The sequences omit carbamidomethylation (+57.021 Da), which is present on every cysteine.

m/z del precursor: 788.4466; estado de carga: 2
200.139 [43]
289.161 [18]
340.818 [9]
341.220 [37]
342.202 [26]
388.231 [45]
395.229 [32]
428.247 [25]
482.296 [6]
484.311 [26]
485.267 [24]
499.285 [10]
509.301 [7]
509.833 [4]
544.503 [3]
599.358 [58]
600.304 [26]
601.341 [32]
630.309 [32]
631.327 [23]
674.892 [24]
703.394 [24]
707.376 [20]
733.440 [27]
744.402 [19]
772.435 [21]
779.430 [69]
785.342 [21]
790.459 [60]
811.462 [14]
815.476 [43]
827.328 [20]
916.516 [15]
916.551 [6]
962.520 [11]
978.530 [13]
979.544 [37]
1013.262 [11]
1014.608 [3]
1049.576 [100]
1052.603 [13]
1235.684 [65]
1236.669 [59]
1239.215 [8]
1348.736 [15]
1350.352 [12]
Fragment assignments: y3 (289.161); y4 (388.231); y6 (601.341); y7 (815.476); y8 (978.530); y9 (1049.576); y11 (1235.684); y12 (1348.736); y12^2+ (674.892); b3 (341.220); b4 (428.247); b5-H2O (509.301); b7-NH3 (744.402); a2 (200.139); p-H2O^2+ (779.430)
Proposed sequence: NLLSVAYK[hydroxyisobutyryl]NVVGGR [90%]
Modified residues: hydroxyisobutyrylation on K8
Formula: C70H118N20O21
Calculated mass: 1574.8780 Da
Error: +0.4 ppm
Cleavages seen: 9 of 13
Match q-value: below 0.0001
From protein: 14-3-3 protein theta (Ywhaq, P68254)
Residues: 42-55
Protein's organism: Mus musculus
Precursor neutral mass: 1574.879 Da

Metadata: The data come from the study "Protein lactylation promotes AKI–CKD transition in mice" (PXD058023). The sample derives from Mus musculus. Recorded for this sample: material: kidney. The digest was prepared with trypsin. Mass spectrometer: timsTOF Pro. The peak lists were processed by MaxQuant, which moves fragments of known charge to their 1+ m/z.